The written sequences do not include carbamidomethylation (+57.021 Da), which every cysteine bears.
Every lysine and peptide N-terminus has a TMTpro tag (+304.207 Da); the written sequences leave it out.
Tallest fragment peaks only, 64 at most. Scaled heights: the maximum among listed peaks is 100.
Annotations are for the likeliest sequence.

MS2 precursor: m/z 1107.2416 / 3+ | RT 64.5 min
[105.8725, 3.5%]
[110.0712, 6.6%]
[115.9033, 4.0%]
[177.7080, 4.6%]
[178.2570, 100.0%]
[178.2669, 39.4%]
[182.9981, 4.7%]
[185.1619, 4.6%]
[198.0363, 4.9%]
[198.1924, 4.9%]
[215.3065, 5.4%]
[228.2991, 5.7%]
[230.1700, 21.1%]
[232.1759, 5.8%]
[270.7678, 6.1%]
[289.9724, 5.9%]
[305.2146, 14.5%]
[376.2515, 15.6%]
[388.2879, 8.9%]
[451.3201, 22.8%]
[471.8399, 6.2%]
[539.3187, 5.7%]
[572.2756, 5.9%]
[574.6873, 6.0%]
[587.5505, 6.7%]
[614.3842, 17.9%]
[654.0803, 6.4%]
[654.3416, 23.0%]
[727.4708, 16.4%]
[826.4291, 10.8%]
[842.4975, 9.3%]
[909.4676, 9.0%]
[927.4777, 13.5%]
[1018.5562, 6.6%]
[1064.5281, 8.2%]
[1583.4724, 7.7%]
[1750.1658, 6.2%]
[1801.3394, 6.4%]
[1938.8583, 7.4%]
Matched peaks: 451.3201 (y1), 614.3842 (y2), 727.4708 (y3), 842.4975 (y4), 376.2515 (b1), 539.3187 (b2), 654.3416 (b3), 826.4291 (b5), 927.4777 (b6), 1064.5281 (b7), 909.4676 (b6-H2O), 110.0712 (imm(H)), 305.2146 (whole tag)
Putative peptide: AYDATTHFETTCDDIKDIYK - 0.99
Mods: only the fixed ones | Molecular formula: C129[13C]21H230N28[15N]6O47S | Mass error: +3.9 ppm | Share of listed intensity explained: 37% | Cleavages seen: 10 of 19 | Taxon: Mus musculus | Measured neutral mass: 3318.703 Da | Order taken from the database: A4-T5, F8-K16

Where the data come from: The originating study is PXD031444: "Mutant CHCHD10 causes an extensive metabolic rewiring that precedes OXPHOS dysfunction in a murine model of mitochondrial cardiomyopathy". In terms of species, the sample is from Mus musculus. Experimental condition: material: heart. Digestion: trypsin. Setup: Orbitrap Fusion Lumos, HCD.